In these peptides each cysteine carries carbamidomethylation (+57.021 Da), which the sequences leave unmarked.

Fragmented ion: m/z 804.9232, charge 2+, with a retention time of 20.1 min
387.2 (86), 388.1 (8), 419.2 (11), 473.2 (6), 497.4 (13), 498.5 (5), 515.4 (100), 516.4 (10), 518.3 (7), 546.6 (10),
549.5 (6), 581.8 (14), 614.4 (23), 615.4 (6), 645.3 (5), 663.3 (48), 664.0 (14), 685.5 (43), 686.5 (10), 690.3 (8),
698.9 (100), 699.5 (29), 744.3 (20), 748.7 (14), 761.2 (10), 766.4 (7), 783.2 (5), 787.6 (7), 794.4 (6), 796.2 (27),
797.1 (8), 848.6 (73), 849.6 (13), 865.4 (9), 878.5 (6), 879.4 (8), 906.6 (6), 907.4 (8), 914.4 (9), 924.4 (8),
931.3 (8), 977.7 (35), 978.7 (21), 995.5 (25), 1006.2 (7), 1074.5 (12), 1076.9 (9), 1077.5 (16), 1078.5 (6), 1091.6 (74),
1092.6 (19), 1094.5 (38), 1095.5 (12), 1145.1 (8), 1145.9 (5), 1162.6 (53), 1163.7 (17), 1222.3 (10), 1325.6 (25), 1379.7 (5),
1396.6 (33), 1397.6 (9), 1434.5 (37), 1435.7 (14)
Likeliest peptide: LVAYANEYAVKPDR, 99%
Modified residues: none
Molecular formula: C73H113N19O22
Mass error: +0.7 ppm
Share of listed intensity explained: 86%
Cleavages seen: 12 of 13
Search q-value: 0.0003
Order not shown by the fragments: P12-D13
Fragment assignments: 387.2 y3 | 388.1 y3 isotope | 419.2 a4 | 497.4 y4-H2O | 498.5 y4-H2O isotope | 515.4 y4 | 516.4 y4 isotope | 518.3 b5 | 546.6 y9²⁺ | 581.8 y10²⁺ | 614.4 y5 or b6-H2O | 663.3 y11²⁺ | 685.5 y6 | 686.5 y6 isotope | 698.9 y12²⁺ | 744.3 b7-NH3 | 748.7 y13²⁺ | 761.2 b7 | 796.2 prec-H2O²⁺ | 848.6 y7 | 849.6 y7 isotope | 906.6 b8-H2O | 907.4 b8-NH3 | 924.4 b8 | 977.7 y8 | 978.7 y8 isotope | 995.5 b9 | 1074.5 y9-NH3 | 1077.5 b10-NH3 | 1078.5 b10-NH3 isotope | 1091.6 y9 | 1092.6 y9 isotope | 1094.5 b10 | 1095.5 b10 isotope | 1162.6 y10 | 1163.7 y10 isotope | 1325.6 y11 | 1379.7 y12-NH3 | 1396.6 y12 | 1397.6 y12 isotope | 1434.5 b13 | 1435.7 b13 isotope

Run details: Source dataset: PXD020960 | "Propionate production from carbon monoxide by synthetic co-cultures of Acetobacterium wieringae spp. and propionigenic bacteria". The study covers Acetobacterium wieringae and Anaerotignum neopropionicum DSM 3847. The sample: strain: Acetobacterium wieringae strain JM + Anaerotignum neopropionicum DSM 3847; material: cell pellet; treatment: carbon monoxide with 20 mM acetate; medium: basal medium with 1 mM formate, 0.1 g/L yeast extract, 20 mM acetate, CO/N2/CO2 (50:30:20) headspace; time: day 4; extract: SDS lysate, in-gel trypsin digest; fraction: gel slice 1. The digestion used trypsin. MS2 spectra: CID, acquired on LTQ Orbitrap. MS2 resolution: low (0.5 m/z tolerance).